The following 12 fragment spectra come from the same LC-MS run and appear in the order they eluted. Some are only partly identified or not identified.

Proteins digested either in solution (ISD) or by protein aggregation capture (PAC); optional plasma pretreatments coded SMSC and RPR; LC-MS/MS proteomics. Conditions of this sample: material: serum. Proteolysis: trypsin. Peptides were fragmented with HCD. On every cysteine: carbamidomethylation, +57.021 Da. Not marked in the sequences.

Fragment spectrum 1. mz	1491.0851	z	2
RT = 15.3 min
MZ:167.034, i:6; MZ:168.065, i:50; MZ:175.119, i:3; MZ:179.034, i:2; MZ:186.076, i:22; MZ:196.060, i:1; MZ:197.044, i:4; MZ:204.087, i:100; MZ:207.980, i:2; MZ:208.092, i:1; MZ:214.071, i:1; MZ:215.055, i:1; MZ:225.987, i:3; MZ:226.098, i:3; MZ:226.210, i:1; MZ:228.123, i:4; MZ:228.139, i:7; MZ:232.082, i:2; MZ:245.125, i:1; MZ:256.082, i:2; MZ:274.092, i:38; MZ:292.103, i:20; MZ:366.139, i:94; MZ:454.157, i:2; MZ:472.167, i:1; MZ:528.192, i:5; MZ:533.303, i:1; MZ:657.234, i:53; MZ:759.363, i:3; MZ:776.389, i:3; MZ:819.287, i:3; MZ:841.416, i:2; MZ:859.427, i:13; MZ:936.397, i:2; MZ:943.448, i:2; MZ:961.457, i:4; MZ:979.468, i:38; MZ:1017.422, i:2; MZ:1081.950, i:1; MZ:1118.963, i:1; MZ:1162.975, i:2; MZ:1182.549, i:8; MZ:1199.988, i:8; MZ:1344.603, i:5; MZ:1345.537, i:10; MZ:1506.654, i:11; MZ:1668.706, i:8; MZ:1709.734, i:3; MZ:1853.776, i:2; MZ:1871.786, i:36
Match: EN[Glycan:HexNAc4Hex5NeuAc2]GTISR
Assignment confidence: 0.90
Formula: C114H189N17O74; Precursor mass error: +0.3 ppm; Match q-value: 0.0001; Measured neutral mass: 2980.156 Da
Matched peaks: 204.087 is HexNAc oxonium | 366.139 is HexHexNAc oxonium | 657.234 is HexHexNAcNeuAc oxonium | 168.065 is HexNAc-2H2O oxonium | 274.092 is NeuAc-H2O oxonium | 979.468 is Y1 | 186.076 is HexNAc-H2O oxonium | 292.103 is NeuAc oxonium | 1506.654 is Y4 | 1182.549 is Y2 | 1668.706 is Y5 | 528.192 is Hex2HexNAc oxonium | 1344.603 is Y3 | 776.389 is Y0 | 175.119 is y1 | 245.125 is y2-NH3 | 533.303 is y5

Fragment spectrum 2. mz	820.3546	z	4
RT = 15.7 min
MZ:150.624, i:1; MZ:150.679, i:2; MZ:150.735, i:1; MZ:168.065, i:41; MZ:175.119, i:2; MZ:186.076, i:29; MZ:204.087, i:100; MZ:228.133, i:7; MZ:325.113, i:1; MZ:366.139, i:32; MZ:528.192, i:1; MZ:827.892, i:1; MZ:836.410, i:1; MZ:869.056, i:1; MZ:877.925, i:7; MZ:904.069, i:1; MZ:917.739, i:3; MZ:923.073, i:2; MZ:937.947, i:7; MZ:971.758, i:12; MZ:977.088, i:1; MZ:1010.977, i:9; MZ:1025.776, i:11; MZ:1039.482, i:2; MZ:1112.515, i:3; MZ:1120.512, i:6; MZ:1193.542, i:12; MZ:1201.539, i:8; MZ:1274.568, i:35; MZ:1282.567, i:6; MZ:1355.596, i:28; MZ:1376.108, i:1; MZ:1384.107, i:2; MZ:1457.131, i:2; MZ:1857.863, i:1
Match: none found
Measured neutral mass: 3277.389 Da

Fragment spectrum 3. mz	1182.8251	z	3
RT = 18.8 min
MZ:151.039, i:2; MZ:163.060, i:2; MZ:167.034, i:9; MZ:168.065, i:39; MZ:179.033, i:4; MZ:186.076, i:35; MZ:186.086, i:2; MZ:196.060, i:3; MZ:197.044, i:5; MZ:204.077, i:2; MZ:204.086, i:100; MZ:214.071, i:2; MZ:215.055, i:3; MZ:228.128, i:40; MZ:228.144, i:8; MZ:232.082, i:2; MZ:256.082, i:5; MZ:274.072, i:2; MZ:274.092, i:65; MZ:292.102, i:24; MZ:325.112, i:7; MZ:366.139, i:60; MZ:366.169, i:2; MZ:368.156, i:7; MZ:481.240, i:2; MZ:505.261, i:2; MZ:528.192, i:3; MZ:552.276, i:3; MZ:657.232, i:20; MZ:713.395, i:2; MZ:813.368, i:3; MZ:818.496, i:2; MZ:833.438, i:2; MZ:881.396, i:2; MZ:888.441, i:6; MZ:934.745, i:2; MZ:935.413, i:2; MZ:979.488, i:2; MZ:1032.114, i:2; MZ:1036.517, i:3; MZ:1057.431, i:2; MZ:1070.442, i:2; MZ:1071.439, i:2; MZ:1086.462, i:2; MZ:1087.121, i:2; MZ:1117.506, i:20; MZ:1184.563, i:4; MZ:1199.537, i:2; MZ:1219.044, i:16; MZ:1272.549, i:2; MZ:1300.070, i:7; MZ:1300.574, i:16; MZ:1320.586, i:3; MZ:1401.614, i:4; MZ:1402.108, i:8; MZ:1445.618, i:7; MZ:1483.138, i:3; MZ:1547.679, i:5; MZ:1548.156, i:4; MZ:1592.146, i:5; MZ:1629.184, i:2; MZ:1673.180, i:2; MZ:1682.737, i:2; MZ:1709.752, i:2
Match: none found
Measured neutral mass: 3545.453 Da

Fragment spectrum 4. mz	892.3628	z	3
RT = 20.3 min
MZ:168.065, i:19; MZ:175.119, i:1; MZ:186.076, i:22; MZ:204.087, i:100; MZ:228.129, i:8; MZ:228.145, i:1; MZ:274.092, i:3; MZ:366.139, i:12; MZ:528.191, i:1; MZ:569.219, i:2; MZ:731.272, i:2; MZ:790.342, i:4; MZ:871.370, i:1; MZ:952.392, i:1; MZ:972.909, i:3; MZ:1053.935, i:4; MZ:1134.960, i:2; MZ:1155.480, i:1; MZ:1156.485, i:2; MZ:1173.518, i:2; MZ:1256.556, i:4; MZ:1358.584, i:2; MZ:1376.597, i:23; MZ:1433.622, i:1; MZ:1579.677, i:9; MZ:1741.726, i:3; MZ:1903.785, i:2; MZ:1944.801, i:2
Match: no peptide assigned
Measured neutral mass: 2674.067 Da

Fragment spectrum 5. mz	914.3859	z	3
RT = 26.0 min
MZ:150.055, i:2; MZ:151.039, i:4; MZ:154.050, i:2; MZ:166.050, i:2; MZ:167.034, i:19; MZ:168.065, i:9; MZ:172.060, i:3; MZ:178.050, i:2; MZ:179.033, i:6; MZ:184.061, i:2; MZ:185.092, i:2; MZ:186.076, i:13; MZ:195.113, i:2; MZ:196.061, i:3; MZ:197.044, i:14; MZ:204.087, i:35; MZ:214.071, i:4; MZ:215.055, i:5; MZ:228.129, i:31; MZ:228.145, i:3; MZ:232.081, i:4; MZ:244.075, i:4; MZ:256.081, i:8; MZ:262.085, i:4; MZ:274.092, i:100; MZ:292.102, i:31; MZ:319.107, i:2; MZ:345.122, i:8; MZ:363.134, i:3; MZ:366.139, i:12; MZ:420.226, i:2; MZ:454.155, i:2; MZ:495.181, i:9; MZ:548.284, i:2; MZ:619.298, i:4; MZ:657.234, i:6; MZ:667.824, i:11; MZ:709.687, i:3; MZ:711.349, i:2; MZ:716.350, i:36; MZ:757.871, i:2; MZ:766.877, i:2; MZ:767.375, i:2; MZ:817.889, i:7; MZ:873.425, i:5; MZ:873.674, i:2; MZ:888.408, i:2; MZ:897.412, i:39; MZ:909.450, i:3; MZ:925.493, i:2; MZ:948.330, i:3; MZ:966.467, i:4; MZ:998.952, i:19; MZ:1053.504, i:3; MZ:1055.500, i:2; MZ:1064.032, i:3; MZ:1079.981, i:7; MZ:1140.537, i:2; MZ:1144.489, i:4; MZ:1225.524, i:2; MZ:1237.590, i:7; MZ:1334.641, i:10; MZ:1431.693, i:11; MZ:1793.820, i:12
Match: CTTPPPSSGPTYQCLK plus O-linked sugar of composition HexNAc1Hex1NeuAc2 (+947.323 Da), site not determined
Assignment confidence: 0.90
Measured neutral mass: 2740.136 Da
Matched peaks: 274.092 is NeuAc-H2O oxonium | 897.412 is Y0²⁺ | 716.350 is y13²⁺ | 204.087 is HexNAc oxonium | 292.102 is NeuAc oxonium | 998.952 is Y1²⁺ | 186.076 is HexNAc-H2O oxonium | 366.139 is HexHexNAc oxonium | 1793.820 is Y0 | 1431.693 is y13 | 667.824 is y12²⁺ | 1334.641 is y12 | 168.065 is HexNAc-2H2O oxonium | 345.122 is b3-H2O | 1237.590 is y11 | 657.234 is HexHexNAcNeuAc oxonium | 244.075 is b2-H2O | 966.467 is y8 | 262.085 is b2 | 619.298 is y11²⁺ | 363.134 is b3 | 909.450 is y7 | 1053.504 is y9 | 185.092 is internal PS | 1140.537 is y10 | 767.375 is y14²⁺ isotope | 195.113 is internal PP | 766.877 is y14²⁺ | 548.284 is y4 | 420.226 is y3 | 711.349 is y5 | 757.871 is y14-H2O²⁺

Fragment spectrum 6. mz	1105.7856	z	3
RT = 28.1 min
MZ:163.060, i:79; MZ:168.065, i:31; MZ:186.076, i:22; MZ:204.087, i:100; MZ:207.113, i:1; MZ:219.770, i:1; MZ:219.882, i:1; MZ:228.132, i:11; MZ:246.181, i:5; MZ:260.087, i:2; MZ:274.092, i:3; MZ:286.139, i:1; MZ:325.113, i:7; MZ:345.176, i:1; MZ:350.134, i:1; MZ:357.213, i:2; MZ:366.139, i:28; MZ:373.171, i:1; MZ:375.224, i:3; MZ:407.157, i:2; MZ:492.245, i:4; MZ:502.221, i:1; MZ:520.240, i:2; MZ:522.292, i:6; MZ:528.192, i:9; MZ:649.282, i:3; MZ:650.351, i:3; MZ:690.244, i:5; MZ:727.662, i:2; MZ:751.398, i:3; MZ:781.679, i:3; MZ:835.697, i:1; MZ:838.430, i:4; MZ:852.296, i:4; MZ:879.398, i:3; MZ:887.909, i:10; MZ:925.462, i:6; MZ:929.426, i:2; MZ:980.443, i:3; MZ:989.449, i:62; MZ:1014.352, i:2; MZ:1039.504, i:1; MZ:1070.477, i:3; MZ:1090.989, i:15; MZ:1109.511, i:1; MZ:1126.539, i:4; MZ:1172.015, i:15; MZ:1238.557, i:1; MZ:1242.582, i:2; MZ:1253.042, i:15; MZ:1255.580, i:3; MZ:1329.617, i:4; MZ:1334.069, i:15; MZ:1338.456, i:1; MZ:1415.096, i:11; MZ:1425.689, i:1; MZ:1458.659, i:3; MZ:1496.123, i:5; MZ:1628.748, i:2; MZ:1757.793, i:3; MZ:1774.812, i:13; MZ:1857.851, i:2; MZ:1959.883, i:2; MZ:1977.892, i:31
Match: FSDGLESN[Glycan:HexNAc2Hex7]SSTQFEVK
Assignment confidence: 0.90
Formula: C134H211N21O75; Precursor mass error: +0.2 ppm; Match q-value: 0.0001; Measured neutral mass: 3314.335 Da
Matched peaks: 204.087 is HexNAc oxonium | 989.449 is Y1²⁺ | 168.065 is HexNAc-2H2O oxonium | 1977.892 is Y1 | 366.139 is HexHexNAc oxonium | 186.076 is HexNAc-H2O oxonium | 1253.042 is Y4²⁺ | 1090.989 is Y2²⁺ | 1172.015 is Y3²⁺ | 1334.069 is Y5²⁺ | 1774.812 is Y0 | 887.909 is Y0²⁺ | 528.192 is Hex2HexNAc oxonium | 522.292 is y4 | 925.462 is y8 | 246.181 is y2 | 838.430 is y7 | 1126.539 is y10 | 492.245 is a5 | 375.224 is y3 | 649.282 is b6 | 751.398 is y6 | 1255.580 is y11 | 781.679 is Y3³⁺ | 650.351 is y5 | 520.240 is b5 | 727.662 is Y2³⁺ | 357.213 is y3-H2O | 407.157 is b4 | 260.087 is internal SDG | 1039.504 is y9 | 373.171 is internal SDGL | 1238.557 is y11-NH3 | 207.113 is a2 | 1425.689 is y13 | 835.697 is Y4³⁺ | 350.134 is b3 | 286.139 is internal DGL | 1109.511 is y10-NH3

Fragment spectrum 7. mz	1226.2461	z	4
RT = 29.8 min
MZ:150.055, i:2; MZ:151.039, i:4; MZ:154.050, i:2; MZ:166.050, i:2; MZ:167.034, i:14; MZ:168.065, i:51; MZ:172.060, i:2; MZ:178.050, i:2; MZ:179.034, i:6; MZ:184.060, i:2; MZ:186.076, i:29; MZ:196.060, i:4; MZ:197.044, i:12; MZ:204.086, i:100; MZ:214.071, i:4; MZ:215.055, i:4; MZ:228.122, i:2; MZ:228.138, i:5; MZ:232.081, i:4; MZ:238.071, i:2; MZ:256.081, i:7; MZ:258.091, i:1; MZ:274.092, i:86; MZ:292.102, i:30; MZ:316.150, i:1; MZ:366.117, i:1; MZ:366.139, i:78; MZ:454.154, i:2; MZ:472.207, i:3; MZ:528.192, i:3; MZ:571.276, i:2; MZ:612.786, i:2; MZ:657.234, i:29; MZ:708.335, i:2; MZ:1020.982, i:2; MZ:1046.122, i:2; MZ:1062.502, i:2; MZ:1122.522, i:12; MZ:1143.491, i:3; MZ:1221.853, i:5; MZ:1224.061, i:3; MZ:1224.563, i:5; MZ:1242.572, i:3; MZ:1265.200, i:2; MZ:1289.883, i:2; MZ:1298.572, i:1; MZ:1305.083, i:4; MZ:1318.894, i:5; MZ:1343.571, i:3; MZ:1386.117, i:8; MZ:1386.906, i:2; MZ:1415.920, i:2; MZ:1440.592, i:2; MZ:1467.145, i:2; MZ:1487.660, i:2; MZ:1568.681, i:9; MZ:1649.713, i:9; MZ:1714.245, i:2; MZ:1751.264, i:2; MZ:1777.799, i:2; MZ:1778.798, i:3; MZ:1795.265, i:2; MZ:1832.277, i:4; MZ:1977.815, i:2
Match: LSDLSIN[Glycan:HexNAc5Hex6NeuAc3]STECLHVHCR
Assignment confidence: 0.90
Formula: C192H313N35O108S2; Precursor mass error: +0.7 ppm; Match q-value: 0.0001; Measured neutral mass: 4900.955 Da
Matched peaks: 204.086 is HexNAc oxonium | 274.092 is NeuAc-H2O oxonium | 366.139 is HexHexNAc oxonium | 168.065 is HexNAc-2H2O oxonium | 292.102 is NeuAc oxonium | 657.234 is HexHexNAcNeuAc oxonium | 186.076 is HexNAc-H2O oxonium | 1122.522 is Y1²⁺ | 1386.117 is Y4²⁺ | 1224.563 is Y2²⁺ isotope | 1305.083 is Y3²⁺ | 472.207 is y3 | 528.192 is Hex2HexNAc oxonium | 1224.061 is Y2²⁺ | 1467.145 is Y5²⁺ | 708.335 is y5 | 1020.982 is Y0²⁺ | 571.276 is y4 | 1298.572 is y10 | 316.150 is b3

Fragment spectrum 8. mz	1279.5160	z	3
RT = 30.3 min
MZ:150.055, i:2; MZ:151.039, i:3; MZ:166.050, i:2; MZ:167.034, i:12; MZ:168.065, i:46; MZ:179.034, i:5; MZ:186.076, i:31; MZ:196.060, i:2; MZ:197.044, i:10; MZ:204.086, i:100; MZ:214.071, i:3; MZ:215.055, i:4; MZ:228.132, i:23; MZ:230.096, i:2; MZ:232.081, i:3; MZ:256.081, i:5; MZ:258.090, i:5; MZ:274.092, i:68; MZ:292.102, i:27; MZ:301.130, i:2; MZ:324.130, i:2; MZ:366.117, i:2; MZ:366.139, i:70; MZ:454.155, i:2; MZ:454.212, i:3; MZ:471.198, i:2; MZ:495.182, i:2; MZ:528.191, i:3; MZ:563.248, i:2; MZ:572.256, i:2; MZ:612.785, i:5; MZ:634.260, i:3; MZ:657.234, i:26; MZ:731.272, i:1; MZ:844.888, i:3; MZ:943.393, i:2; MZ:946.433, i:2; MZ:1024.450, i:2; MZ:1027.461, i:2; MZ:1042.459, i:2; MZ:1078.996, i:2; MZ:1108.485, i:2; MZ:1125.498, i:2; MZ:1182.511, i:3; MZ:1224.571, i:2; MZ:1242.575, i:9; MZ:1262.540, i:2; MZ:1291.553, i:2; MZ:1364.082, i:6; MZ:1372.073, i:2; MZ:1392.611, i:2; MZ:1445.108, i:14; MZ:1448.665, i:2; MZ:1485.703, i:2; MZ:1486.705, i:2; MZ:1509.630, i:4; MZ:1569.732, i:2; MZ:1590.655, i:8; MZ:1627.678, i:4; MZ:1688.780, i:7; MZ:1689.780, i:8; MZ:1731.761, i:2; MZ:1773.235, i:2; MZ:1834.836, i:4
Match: EGHFYYN[Glycan:HexNAc4Hex5Fuc1NeuAc2]ISEVK
Assignment confidence: 0.90
Formula: C159H242N22O86; Precursor mass error: +0.6 ppm; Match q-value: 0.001; Measured neutral mass: 3835.526 Da
Matched peaks: 204.086 is HexNAc oxonium | 366.139 is HexHexNAc oxonium | 274.092 is NeuAc-H2O oxonium | 168.065 is HexNAc-2H2O oxonium | 186.076 is HexNAc-H2O oxonium | 292.102 is NeuAc oxonium | 657.234 is HexHexNAcNeuAc oxonium | 228.132 is internal NI | 1689.780 is Y1 isotope | 1688.780 is Y1 | 1834.836 is Y1+Fuc | 528.191 is Hex2HexNAc oxonium | 844.888 is Y1²⁺ | 634.260 is b5 | 1486.705 is Y0 isotope | 324.130 is b3 | 1485.703 is Y0 | 1108.485 is Y4²⁺ | 946.433 is Y2²⁺ | 471.198 is b4 | 1027.461 is Y3²⁺ | 1024.450 is b8

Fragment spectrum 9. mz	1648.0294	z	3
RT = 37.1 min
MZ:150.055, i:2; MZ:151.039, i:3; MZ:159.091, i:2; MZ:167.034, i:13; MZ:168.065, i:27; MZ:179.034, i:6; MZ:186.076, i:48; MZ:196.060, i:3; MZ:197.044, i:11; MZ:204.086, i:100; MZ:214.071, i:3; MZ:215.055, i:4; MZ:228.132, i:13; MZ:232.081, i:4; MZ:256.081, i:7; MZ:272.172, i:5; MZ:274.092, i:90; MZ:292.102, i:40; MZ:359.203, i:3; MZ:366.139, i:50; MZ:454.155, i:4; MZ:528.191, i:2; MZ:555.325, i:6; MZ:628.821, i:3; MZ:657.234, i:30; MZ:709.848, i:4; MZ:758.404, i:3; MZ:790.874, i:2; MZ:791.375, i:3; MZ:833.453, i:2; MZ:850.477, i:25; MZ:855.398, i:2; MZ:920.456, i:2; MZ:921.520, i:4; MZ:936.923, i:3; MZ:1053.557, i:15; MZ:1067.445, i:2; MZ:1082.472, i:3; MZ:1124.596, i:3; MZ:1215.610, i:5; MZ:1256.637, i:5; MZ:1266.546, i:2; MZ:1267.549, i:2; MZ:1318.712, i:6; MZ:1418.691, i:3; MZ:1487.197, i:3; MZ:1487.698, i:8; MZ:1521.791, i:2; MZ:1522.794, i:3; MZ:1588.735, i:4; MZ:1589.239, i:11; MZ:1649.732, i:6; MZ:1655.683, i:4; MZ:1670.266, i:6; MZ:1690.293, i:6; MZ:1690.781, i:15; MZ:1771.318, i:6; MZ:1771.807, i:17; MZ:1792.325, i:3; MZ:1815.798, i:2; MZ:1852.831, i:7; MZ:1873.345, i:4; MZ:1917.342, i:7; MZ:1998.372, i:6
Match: unassigned
Measured neutral mass: 4941.066 Da

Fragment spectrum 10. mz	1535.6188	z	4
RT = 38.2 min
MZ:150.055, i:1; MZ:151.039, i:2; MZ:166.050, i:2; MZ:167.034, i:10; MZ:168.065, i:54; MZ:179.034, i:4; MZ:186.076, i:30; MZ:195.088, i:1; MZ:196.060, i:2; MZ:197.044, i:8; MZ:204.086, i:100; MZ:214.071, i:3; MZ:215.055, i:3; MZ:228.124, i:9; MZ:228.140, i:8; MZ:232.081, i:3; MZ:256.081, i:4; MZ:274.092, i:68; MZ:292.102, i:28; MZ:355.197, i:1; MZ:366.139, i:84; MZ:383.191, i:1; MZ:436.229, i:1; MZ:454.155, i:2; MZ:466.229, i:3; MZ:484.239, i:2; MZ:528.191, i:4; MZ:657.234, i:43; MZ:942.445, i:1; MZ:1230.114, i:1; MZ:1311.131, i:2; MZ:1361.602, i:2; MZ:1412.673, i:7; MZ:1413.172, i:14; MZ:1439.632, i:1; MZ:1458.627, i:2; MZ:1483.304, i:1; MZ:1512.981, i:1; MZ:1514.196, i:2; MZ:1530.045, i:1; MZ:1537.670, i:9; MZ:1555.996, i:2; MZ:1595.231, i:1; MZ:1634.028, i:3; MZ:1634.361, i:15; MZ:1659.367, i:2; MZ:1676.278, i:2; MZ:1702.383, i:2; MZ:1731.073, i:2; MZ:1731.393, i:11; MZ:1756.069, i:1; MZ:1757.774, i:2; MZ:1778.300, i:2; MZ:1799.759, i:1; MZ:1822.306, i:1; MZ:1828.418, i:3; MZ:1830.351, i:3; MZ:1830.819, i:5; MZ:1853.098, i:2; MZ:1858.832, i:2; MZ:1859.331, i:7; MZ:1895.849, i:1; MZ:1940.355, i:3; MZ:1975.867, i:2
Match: unknown
Measured neutral mass: 6138.446 Da

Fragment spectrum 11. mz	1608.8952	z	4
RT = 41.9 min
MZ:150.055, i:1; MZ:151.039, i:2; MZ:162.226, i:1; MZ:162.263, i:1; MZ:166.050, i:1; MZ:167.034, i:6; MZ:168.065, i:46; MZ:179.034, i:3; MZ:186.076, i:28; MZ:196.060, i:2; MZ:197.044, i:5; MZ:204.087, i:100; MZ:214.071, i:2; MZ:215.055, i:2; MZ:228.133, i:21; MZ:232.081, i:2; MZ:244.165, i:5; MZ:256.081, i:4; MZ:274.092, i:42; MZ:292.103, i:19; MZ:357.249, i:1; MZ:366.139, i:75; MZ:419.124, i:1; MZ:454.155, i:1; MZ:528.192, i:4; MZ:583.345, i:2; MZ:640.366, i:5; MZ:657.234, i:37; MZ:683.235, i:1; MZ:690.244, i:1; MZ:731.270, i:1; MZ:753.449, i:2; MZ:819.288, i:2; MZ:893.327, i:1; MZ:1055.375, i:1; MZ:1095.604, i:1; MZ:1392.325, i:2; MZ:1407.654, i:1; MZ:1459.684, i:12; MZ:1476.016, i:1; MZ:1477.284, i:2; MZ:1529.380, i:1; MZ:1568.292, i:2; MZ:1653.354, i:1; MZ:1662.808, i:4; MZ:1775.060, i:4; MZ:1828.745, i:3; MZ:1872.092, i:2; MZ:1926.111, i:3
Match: no peptide assigned
Measured neutral mass: 6431.552 Da

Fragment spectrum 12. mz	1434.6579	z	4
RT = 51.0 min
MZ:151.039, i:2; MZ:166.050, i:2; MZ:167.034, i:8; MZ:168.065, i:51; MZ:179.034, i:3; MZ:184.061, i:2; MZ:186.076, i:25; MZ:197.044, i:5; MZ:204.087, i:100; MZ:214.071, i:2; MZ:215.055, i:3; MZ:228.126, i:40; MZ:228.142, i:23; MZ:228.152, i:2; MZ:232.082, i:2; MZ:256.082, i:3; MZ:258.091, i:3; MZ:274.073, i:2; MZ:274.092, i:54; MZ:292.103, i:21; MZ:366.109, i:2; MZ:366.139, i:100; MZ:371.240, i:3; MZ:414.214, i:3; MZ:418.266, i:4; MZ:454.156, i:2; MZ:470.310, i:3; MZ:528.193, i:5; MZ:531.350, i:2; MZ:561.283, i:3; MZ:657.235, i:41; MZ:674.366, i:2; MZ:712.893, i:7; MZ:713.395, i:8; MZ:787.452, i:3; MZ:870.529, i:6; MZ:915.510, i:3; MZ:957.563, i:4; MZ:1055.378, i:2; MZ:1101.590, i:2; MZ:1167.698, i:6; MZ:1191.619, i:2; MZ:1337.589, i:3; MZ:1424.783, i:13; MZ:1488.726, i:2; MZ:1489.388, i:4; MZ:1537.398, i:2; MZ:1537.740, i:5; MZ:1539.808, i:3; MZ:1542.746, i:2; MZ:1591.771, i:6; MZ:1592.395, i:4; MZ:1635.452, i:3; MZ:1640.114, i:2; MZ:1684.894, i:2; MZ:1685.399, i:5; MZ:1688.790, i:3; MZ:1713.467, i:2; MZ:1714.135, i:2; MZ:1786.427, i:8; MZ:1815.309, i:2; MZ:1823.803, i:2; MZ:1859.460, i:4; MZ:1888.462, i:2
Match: LYHFLLGAWSLNATELDPCPLSPELLGLTK with an N-glycan of about 2367 Da, composition not settled
Assignment confidence: 0.90
Measured neutral mass: 5734.602 Da
Matched peaks: 366.139 is HexHexNAc oxonium | 204.087 is HexNAc oxonium | 274.092 is NeuAc-H2O oxonium | 168.065 is HexNAc-2H2O oxonium | 657.235 is HexHexNAcNeuAc oxonium | 186.076 is HexNAc-H2O oxonium | 292.103 is NeuAc oxonium | 1424.783 is y13 | 713.395 is y13²⁺ isotope | 1786.427 is Y1²⁺ | 712.893 is y13²⁺ | 870.529 is y8 | 1167.698 is y11 | 528.193 is Hex2HexNAc oxonium | 1685.399 is Y0²⁺ isotope | 957.563 is y9 | 418.266 is y4 | 787.452 is b6 | 1539.808 is y14 | 258.091 is internal PC | 414.214 is b3 | 561.283 is b4 | 915.510 is b8 | 674.366 is b5 | 1101.590 is b9 | 531.350 is y5 | 1684.894 is Y0²⁺